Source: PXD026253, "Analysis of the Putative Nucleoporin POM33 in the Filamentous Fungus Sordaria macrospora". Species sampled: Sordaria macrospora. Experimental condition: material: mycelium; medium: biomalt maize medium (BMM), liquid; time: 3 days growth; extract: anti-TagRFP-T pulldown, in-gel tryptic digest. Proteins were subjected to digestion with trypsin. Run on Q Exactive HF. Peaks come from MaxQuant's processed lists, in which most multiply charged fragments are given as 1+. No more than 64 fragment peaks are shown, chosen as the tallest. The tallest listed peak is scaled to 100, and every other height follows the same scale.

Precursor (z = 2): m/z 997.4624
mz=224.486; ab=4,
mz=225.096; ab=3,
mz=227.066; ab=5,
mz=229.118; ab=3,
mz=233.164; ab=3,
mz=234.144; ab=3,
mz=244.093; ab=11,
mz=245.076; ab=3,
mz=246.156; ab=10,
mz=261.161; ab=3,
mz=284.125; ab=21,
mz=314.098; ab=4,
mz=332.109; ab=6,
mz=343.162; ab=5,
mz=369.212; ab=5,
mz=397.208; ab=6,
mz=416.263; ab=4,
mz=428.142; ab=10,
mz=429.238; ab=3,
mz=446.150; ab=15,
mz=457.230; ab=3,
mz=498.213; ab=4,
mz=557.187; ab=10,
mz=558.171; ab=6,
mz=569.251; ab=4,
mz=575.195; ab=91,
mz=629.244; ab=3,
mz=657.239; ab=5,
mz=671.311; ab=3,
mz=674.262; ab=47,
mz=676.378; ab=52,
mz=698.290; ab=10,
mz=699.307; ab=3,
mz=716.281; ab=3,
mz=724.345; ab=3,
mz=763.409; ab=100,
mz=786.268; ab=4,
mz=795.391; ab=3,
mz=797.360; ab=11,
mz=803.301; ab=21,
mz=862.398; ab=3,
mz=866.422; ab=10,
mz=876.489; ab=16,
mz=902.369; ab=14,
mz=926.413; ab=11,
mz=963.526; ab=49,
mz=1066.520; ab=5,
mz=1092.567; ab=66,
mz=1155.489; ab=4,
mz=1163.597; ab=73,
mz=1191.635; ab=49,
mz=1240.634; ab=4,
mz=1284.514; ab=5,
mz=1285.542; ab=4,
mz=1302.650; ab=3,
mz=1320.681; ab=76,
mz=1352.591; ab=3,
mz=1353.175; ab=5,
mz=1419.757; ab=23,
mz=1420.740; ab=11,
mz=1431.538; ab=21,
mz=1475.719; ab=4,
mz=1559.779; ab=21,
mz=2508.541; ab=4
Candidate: [+42.0106]-SDSNEVEVESISPYGLAR (90%)
Mods: acetylation on the N-terminus; Matched intensity: 72%; Protein match: Phosphoketolase (SMACR_06396, A0A8S8ZI62); Location: 2-19; Stretches of unproven order: S1-D2, P13-Y14, G15-L16, A17-R18
Annotated peaks: 227.066 [b(2)-H2O] | 229.118 [internal EV] | 244.093 [internal NE] | 245.076 [b(2)] | 246.156 [y(2)] | 314.098 [b(3)-H2O] | 332.109 [b(3)] | 343.162 [internal NEV] | 416.263 [y(4)] | 428.142 [b(4)-H2O] | 446.150 [b(4)] | 457.230 [internal EVEV] | 557.187 [b(5)-H2O] | 558.171 [b(5)-NH3] | 575.195 [b(5)] | 657.239 [b(6)-NH3] | 674.262 [b(6)] | 676.378 [y(6)] | 763.409 [y(7)] | 786.268 [b(7)-NH3] | 803.301 [b(7)] | 866.422 [y(16)-H2O^2] | 876.489 [y(8)] | 902.369 [b(8)] | 963.526 [y(9)] | 1092.567 [y(10)] | 1191.635 [y(11)] | 1320.681 [y(12)] | 1419.757 [y(13)]